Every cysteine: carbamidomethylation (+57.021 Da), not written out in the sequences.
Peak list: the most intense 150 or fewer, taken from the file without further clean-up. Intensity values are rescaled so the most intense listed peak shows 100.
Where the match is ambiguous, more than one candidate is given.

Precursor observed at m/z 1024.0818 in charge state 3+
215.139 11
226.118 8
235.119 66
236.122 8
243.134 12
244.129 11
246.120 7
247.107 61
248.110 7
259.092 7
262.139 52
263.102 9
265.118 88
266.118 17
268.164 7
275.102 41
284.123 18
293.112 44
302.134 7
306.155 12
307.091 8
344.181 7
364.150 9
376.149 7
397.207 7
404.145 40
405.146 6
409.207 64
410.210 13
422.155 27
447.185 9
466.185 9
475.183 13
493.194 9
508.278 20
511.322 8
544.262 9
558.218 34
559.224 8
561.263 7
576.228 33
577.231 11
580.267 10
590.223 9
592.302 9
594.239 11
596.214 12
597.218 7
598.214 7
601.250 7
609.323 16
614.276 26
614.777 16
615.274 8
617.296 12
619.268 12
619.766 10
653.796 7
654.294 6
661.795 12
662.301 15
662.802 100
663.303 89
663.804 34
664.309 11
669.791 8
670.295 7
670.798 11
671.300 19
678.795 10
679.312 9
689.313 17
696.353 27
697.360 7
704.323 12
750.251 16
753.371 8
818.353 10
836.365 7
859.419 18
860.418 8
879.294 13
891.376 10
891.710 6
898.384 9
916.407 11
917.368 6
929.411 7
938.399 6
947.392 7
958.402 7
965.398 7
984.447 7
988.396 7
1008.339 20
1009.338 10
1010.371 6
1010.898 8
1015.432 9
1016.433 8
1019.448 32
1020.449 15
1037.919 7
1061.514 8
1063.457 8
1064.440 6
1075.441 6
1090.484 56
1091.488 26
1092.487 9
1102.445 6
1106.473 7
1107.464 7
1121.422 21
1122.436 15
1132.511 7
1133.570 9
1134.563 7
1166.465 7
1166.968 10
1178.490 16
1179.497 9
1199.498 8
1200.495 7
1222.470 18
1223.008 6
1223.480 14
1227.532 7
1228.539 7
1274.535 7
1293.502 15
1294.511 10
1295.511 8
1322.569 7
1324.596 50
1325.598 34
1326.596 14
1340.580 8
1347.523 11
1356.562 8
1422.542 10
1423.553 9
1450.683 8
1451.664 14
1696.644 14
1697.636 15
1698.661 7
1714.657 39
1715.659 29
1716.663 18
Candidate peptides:
1. EYEATLEECCAKDDQ(+0.98)HACYSTVFDK 85%
Modifications: deamidation on Q15; Molecular formula: C128H188N32O50S3; Calculated monoisotopic mass: 3069.2314 Da; Share of listed intensity explained: 43%; Observed mass: 3069.224 Da; Order not fixed by the main ion series: E1-Y2, L6-E7, E8-D14, D24-K25
Fragment annotation: 215.139 is int TL, 243.134 is int LE, 244.129 is y(2)-H2O, 259.092 is int EE, 262.139 is y(2), 263.102 is int FD, 265.118 is a(2), 275.102 is b(2)-H2O, 284.123 is int EAT-H2O, 293.112 is b(2), 302.134 is int EAT, 344.181 is int TLE, 364.150 is int YEA, 404.145 is b(3)-H2O, 405.146 is b(3)-H2O 13C, 409.207 is y(3), 410.210 is y(3) 13C, 422.155 is b(3), 475.183 is b(4)-H2O, 493.194 is b(4), 508.278 is y(4), 576.228 is b(5)-H2O, 577.231 is b(5)-H2O 13C, 594.239 is b(5), 609.323 is y(5), 614.276 is y(10)++, 614.777 is y(10)++ 13C, 615.274 is y(10)++ 13C2, 669.791 is y(11)-H2O++, 670.295 is y(11)-H2O++ 13C, 678.795 is y(11)++, 689.313 is b(6)-H2O, 696.353 is y(6), 697.360 is y(6) 13C, 818.353 is b(7)-H2O, 836.365 is b(7), 859.419 is y(7), 860.418 is y(7) 13C, 947.392 is b(8)-H2O, 1019.448 is y(8), 1020.449 is y(8) 13C, 1090.484 is y(9), 1091.488 is y(9) 13C, 1092.487 is y(9) 13C2, 1227.532 is y(10), 1228.539 is y(10) 13C, 1696.644 is b(14)-H2O, 1697.636 is b(14)-H2O 13C, 1714.657 is b(14), 1715.659 is b(14) 13C, 1716.663 is b(14) 13C2

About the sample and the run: The protein sample was treated with trypsin for digestion.